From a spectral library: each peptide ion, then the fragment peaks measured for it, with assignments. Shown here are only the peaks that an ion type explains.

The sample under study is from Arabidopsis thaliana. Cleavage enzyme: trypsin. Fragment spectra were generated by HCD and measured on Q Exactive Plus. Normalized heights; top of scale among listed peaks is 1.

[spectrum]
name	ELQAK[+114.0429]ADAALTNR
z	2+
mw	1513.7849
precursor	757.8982
101.071/0.363 "immonium Q",175.119/0.380 "y1",200.103/0.102 "int QA"
215.139/0.157 "a2",216.099/0.092 "int TN",225.124/0.110 "b2-H2O"
242.150/0.132 "int LQ",353.182/0.334 "b3-H2O",371.192/0.281 "b3"
390.208/0.270 "y3",442.230/0.131 "b4",503.293/0.184 "y4"
537.284/0.119 "y9++",627.832/0.130 "y11-H2O++",628.326/0.281 "y11-NH3++"
645.367/0.281 "y6",666.354/0.105 "b5-H2O",684.374/0.123 "b5"
748.892/0.387 "p-H2O++",749.392/0.395 "p-NH3++",760.392/0.366 "y7"
831.428/1.000 "y8",1073.564/0.366 "y9",1144.602/0.562 "y10"
Posterior probability: 99%

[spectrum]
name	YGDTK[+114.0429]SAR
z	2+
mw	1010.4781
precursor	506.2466
112.087/0.033 "immonium R-NH3",131.082/0.052 "int SA-CO",136.076/1.000 "immonium Y"
159.076/0.027 "int SA",175.119/0.193 "y1",193.098/0.086 "a2"
221.092/0.093 "b2",246.156/0.035 "y2",333.188/0.177 "y3"
336.118/0.060 "b3",338.689/0.048 "y5++",387.201/0.042 "y6-H2O++"
396.203/0.062 "y6++",415.705/0.036 "y7-H2O++",424.713/0.090 "y7++"
437.173/0.029 "b4",497.243/0.070 "p-H2O++",575.325/0.136 "y4"
676.372/0.153 "y5",791.401/0.218 "y6",848.424/0.379 "y7"
Posterior probability: 99%

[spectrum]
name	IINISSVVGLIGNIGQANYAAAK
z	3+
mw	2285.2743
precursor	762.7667
101.071/0.063 "immonium Q",129.102/0.174 "y1-H2O",130.086/0.068 "y1-NH3"
136.075/0.328 "immonium Y",143.117/0.049 "int GL-CO",147.112/0.144 "y1"
171.112/0.059 "int GL",172.071/0.066 "int GN",199.179/0.461 "a2"
200.138/0.218 "y2-H2O",201.122/0.074 "y2-NH3",218.149/0.126 "y2"
227.174/0.250 "b2",228.133/0.193 "int IN",284.196/0.036 "int GLI"
285.155/0.090 "int IGN",289.185/0.120 "y3",341.216/0.365 "b3"
360.224/0.089 "y4",426.303/0.048 "a4",454.299/0.075 "b4"
523.281/0.051 "y5",637.325/0.151 "y6",645.842/0.040 "y13++"
708.365/0.212 "y7",709.413/0.077 "b7-H2O",727.425/0.063 "b7"
826.491/0.056 "b8",836.419/0.125 "y8",865.503/0.067 "b9-H2O"
876.421/0.078 "y9-NH3",883.523/0.211 "b9",893.442/1.000 "y9"
978.586/0.040 "b10-H2O",996.611/0.130 "b10",1006.539/0.095 "y10"
1120.557/0.086 "y11",1160.563/0.081 "y12-NH3",1177.586/0.264 "y12"
1273.635/0.053 "y13-NH3",1290.679/0.090 "y13",1460.772/0.034 "y15"
Posterior probability: 99%

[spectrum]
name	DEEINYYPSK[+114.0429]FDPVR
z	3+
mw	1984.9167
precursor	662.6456
102.055/0.165 "immonium E",120.081/0.278 "immonium F",136.076/0.584 "immonium Y"
157.097/0.056 "int PS-CO",175.119/0.204 "y1",185.093/0.043 "int PS"
186.123/0.038 "y3++",197.128/0.074 "int PV",200.139/0.083 "int IN-CO"
213.087/0.029 "int DP",217.082/0.785 "a2",228.134/0.198 "int IN"
245.077/0.628 "b2",250.118/0.213 "int NY-CO",278.113/0.224 "int NY"
339.166/0.132 "int EIN-H2O",346.125/0.028 "a3",356.108/0.051 "b3-H2O"
357.177/0.084 "int EIN",371.240/0.616 "y3",374.119/0.402 "b3"
391.198/0.133 "int INY",409.218/0.042 "int PSK[+114.0429]-H2O",427.229/0.042 "int PSK[+114.0429]"
441.175/0.144 "int NYY",481.756/0.048 "y7++",486.266/0.096 "y4"
487.204/0.043 "b4",520.244/0.063 "int EINY",521.274/0.031 "y8-H2O++"
530.283/0.718 "y8++",611.814/0.276 "y9++",633.336/0.226 "y5"
689.326/0.128 "int PSK[+114.0429]FD",741.847/0.039 "y11-NH3++",750.368/0.059 "y11++"
764.309/0.055 "b6",962.498/0.122 "y7",1041.539/0.028 "y8-H2O"
1059.558/1.000 "y8",1222.624/0.209 "y9"
Posterior probability: 99%

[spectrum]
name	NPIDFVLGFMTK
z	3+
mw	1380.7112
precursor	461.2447
104.053/0.136 "immonium M",120.080/0.580 "immonium F",129.101/0.168 "y1-H2O"
130.085/0.064 "y1-NH3",143.117/0.060 "int LG-CO",147.112/0.176 "y1"
171.111/0.049 "int LG",177.101/0.126 "int GF-CO",205.096/0.095 "int GF"
212.101/0.062 "b2",230.148/0.069 "y2-H2O",233.093/0.077 "int MT"
248.159/0.348 "y2",318.177/0.092 "int LGF",325.186/0.132 "b3"
326.169/0.131 "int PID",336.132/0.053 "int GFM",348.688/0.140 "y6++"
379.198/0.287 "y3",423.184/0.144 "b4-NH3",440.210/0.551 "b4"
473.238/0.069 "int PIDF",526.266/0.174 "y4",559.282/0.115 "a5"
570.252/0.302 "b5-NH3",583.286/1.000 "y5",587.277/0.484 "b5"
669.318/0.110 "b6-NH3",686.342/0.312 "b6",696.369/0.564 "y6"
Posterior probability: 99%

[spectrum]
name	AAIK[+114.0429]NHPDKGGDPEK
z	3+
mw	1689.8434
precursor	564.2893
102.056/0.090 "immonium E",110.072/0.184 "immonium H",115.051/0.093 "int GG"
115.087/0.374 "a2",129.103/0.674 "y1-H2O",130.086/0.217 "y1-NH3"
143.082/0.287 "b2",147.113/0.476 "y1",199.108/0.087 "int PE-CO"
227.103/0.200 "int PE",252.109/0.077 "int NH",258.144/0.076 "y2-H2O"
373.209/1.000 "y3",471.732/0.158 "y9++",516.930/0.202 "y13+++"
540.260/0.069 "y10++",540.606/0.117 "y14+++",558.609/0.098 "p-NH3+++"
570.251/0.122 "int PDKGGD",597.278/0.119 "y11++",602.283/0.077 "y6"
659.831/0.445 "b12++",709.838/0.094 "y12-NH3++",718.350/0.457 "y12++"
731.387/0.182 "b6-H2O",749.399/0.093 "b6",772.875/0.098 "b14++"
774.895/0.532 "y13++",810.405/0.153 "y14++",942.451/0.191 "y9"
Posterior probability: 99%